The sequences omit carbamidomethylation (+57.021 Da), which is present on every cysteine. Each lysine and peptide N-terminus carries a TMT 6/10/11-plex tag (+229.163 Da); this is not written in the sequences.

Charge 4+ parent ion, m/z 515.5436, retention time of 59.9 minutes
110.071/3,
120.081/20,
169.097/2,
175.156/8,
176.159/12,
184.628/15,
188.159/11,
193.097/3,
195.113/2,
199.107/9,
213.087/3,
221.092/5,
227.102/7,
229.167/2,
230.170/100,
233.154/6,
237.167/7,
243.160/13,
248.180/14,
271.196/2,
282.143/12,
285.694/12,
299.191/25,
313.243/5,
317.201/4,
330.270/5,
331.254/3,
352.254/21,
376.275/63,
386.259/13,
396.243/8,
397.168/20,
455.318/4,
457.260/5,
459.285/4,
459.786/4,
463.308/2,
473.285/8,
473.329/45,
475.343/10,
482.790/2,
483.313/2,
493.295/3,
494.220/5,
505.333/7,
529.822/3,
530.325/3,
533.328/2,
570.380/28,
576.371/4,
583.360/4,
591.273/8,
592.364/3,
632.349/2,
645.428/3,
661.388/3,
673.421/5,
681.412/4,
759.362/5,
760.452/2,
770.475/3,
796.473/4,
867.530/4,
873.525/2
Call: S(ph)PPPAFKPEPPK (confidence 0.99)
PTMs: phosphorylation on S1
Theoretical neutral mass: 2058.1523 Da
Precursor mass error: -3.4 ppm
Cleavages seen: 8 of 11
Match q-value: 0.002
Protein match: Tight junction protein 2 (TJP2, Q9UDY2)
Position in protein: 986-997
Species: Homo sapiens
Precursor neutral mass: 2058.145 Da
Peptide ends: one end was not made by the enzyme
Order not shown by the fragments: P4-A5, F6-K7, P8-E9
Peak assignments:
120.08	imm. F
230.17	whole tag
237.17	y2++
285.69	y3++
376.28	y1+
396.24	b2-H3PO4+
397.17	b1+
455.32	y2-H2O+
473.33	y2+
493.30	b3-H3PO4+
494.22	b2+
570.38	y3+
576.37	AFK internal
583.36	b7-H3PO4++
591.27	b3+
632.35	b7++
661.39	b5-H3PO4+
673.42	PAFK internal
681.41	y4-H2O+
759.36	b5+
770.48	PPAFK internal
796.47	y5+
867.53	PPPAFK internal

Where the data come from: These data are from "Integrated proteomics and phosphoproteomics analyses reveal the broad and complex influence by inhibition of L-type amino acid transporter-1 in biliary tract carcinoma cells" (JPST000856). This sample is of Homo sapiens origin. Recorded for this sample: strain: KKU-213; material: biliary tract cancer cells; extract: IMAC phosphopeptide enrichment. Cleavage enzyme: trypsin. Instrument of acquisition: Q Exactive.